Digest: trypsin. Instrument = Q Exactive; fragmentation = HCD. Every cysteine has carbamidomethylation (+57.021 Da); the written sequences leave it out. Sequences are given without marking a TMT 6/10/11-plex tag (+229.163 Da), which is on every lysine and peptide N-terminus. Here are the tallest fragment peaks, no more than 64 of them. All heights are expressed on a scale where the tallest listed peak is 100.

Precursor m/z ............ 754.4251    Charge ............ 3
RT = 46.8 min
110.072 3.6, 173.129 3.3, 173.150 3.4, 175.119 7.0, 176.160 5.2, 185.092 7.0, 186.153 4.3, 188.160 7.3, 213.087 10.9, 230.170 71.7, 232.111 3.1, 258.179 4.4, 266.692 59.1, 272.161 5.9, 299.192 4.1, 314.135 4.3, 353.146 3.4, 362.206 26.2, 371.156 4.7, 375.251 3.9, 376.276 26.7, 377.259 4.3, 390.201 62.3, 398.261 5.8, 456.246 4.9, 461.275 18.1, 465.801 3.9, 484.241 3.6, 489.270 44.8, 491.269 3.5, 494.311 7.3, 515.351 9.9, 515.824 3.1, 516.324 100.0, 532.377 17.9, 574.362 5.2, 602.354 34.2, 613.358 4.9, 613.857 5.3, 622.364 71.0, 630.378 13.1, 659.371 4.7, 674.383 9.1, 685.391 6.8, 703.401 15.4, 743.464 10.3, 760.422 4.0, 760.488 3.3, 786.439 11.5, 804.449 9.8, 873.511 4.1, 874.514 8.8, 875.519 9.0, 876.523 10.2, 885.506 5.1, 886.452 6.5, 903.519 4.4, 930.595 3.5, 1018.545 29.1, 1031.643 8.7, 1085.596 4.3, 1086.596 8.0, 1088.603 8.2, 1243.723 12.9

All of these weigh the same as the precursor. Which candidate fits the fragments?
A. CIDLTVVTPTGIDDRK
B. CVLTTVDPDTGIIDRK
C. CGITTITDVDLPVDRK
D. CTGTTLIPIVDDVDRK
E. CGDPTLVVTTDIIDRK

B: CVLTTVDPDTGIIDRK.

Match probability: 99%
Matched peaks: [(516.32, "y7++"), (230.17, "cleaved tag"), (622.36, "y9++"), (390.20, "b1"), (266.69, "y2++"), (489.27, "b2"), (602.35, "b3"), (1018.55, "b7"), (376.28, "y1"), (362.21, "a1"), (461.28, "a2"), (532.38, "y2"), (703.40, "b4"), (630.38, "y3-NH3"), (1243.72, "y9"), (786.44, "b5-H2O"), (213.09, "internal-DP"), (743.46, "y4-NH3"), (515.35, "y2-NH3"), (804.45, "b5"), (875.52, "a6"), (1031.64, "y7"), (185.09, "internal-DP-CO"), (685.39, "b4-H2O"), (272.16, "internal-TGI"), (613.86, "y9-NH3++"), (574.36, "a3"), (885.51, "b6-H2O"), (613.36, "y9-H2O++"), (371.16, "internal-PDTG"), (258.18, "y2-NH3++"), (903.52, "b6"), (314.14, "internal-PDT"), (465.80, "y6++"), (484.24, "internal-PDTGI"), (930.60, "y6"), (760.49, "y4")]